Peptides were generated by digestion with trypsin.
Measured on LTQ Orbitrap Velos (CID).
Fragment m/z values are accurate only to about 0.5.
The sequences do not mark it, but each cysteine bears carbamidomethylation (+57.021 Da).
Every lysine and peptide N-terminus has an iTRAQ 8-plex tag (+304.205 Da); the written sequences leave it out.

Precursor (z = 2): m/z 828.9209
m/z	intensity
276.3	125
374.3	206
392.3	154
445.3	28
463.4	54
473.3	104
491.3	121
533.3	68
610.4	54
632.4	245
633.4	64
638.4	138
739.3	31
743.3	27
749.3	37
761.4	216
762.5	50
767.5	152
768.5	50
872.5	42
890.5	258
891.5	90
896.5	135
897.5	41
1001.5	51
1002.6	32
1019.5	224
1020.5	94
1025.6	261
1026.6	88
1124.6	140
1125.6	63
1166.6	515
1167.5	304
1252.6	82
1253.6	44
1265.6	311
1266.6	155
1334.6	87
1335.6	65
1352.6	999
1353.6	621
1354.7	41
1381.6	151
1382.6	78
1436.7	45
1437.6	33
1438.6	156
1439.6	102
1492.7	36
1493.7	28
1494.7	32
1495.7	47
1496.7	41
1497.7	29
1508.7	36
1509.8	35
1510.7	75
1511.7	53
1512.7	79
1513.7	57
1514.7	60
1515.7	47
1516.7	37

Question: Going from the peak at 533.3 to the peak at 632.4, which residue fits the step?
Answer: Measured gap 99.1 versus residue mass 99.1: a match to valine (V).

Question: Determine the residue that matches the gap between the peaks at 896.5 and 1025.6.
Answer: The difference is 129.1, which corresponds to glutamate (E), residue mass 129.0.

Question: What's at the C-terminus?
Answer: It is arginine (R).

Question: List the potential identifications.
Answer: SVFEEEVQETR
Confidence: 0.99
Other possibilities: none in contention

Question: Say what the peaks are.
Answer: 276.3 y2+ +TR, 533.3 y4+ +QE, 632.4 y5+ +V, 761.4 y6+ +E, 890.5 y7+ +E, 1019.5 y8+ +E, 1166.6 y9+ +F, 1265.6 y10+ +V, 392.3 b1+ +S, 491.3 b2+ +V, 638.4 b3+ +F, 767.5 b4+ +E, 896.5 b5+ +E, 1025.6 b6+ +E, 1124.6 b7+ +V, 1252.6 b8+ +Q, 1381.6 b9+ +E, 743.3 y6-H2O+, 872.5 y7-H2O+, 1001.5 y8-H2O+, 473.3 b2-H2O+, 749.3 b4-H2O+, 463.4 a2+, 610.4 a3+, 762.5 y6+ M+1, 768.5 b4+ M+1, 891.5 y7+ M+1, 897.5 b5+ M+1, 1002.6 y8-H2O+ M+1, 1020.5 y8+ M+1, 1026.6 b6+ M+1, 1125.6 b7+ M+1, 1167.5 y9+ M+1, 1253.6 b8+ M+1, 1266.6 y10+ M+1, 1382.6 b9+ M+1